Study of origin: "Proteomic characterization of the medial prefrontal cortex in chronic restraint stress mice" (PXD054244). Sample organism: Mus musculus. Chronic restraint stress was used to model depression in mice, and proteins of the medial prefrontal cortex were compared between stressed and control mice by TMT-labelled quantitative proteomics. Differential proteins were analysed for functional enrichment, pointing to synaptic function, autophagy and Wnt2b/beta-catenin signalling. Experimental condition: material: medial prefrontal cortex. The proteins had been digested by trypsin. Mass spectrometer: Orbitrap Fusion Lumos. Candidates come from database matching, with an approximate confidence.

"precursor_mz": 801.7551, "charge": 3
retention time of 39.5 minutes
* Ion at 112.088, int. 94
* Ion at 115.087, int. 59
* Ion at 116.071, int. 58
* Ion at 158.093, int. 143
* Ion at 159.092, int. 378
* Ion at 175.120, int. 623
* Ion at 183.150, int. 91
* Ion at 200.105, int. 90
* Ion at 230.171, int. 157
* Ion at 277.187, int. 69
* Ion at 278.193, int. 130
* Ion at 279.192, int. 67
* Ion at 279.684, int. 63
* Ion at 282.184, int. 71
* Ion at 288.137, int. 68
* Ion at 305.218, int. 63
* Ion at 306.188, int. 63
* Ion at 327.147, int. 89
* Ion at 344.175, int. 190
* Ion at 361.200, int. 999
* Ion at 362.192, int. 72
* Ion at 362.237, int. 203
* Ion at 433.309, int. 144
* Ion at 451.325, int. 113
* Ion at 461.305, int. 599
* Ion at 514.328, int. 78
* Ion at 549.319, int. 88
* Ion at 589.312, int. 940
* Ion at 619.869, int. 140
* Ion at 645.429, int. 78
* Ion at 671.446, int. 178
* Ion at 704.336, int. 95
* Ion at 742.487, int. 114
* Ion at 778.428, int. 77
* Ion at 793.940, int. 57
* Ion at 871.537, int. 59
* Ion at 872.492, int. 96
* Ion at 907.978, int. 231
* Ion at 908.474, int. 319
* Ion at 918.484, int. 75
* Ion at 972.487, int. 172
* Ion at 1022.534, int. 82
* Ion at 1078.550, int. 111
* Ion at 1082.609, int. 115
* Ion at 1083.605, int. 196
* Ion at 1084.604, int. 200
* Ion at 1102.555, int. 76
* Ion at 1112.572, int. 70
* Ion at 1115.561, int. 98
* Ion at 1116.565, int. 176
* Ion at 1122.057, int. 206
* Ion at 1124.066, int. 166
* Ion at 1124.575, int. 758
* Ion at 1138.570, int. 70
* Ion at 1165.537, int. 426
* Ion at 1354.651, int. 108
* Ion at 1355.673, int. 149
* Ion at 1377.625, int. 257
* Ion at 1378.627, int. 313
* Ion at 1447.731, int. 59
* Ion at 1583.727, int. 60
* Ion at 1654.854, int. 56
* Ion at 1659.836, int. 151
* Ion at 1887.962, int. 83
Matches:
  [TMTpro]-GVPLAQRPDSC[Carbamidomethyl]TLDVEWR [secure]
Calculated monoisotopic mass: 2402.2337 Da
Protein's organism: Mus musculus
Fragment assignments: 175.120 is y1; 361.200 is y2; 589.312 is y4; 704.336 is y5; 918.484 is y7; 1165.537 is y9; 1377.625 is y11; 362.237 is b1; 461.305 is b2; 671.446 is b4; 742.487 is b5; 619.869 is b9(2+); 907.978 is b14(2+); 158.093 is y1-NH3; 344.175 is y2-NH3; 433.309 is a2; 200.105 is int(AQ); 282.184 is int(PLA); 112.088 is Imm-R-NH3; 159.092 is Imm-W; 305.218 is intact tag; 908.474 is b14(2+) M+1; 1378.627 is y11 M+1